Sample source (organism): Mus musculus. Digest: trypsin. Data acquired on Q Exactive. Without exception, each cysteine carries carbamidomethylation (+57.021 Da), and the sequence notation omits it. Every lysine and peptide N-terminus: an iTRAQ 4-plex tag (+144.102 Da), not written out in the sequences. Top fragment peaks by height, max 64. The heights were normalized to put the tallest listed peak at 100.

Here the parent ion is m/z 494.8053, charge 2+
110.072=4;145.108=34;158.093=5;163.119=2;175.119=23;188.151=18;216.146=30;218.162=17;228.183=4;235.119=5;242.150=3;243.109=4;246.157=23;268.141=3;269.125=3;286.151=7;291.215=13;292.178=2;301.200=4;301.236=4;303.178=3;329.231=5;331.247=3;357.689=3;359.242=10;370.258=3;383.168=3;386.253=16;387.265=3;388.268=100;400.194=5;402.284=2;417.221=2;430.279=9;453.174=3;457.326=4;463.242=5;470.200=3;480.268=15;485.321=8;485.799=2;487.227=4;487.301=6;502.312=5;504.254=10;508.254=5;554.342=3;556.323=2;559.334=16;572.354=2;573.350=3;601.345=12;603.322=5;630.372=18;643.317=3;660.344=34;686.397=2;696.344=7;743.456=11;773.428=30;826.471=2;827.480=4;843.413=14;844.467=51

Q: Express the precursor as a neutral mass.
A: Subtract 1.00728 from the m/z and multiply the result by 2: 987.596 Da.

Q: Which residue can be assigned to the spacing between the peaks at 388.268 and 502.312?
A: The residue mass of asparagine (N) is 114.043, which matches the gap of 114.044.

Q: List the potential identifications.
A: TLAGNPK
Chance of being right: 99%

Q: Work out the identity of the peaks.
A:
whole tag: 145.108
a1: 218.162
int LAG: 242.150
int AGN: 243.109
b1: 246.157
int GNP: 269.125
y1: 291.215
a2: 331.247
b2: 359.242
y2-H2O: 370.258
y2: 388.268
a3: 402.284
b3: 430.279
precursor-H2O++: 485.799
b4: 487.301
y3: 502.312
y4: 559.334
a5: 573.350
b5: 601.345
y5: 630.372
y6: 743.456

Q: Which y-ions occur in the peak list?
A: y1, y2, y3, y4, y5 and y6.

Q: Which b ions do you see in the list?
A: b1, b2, b3, b4 and b5.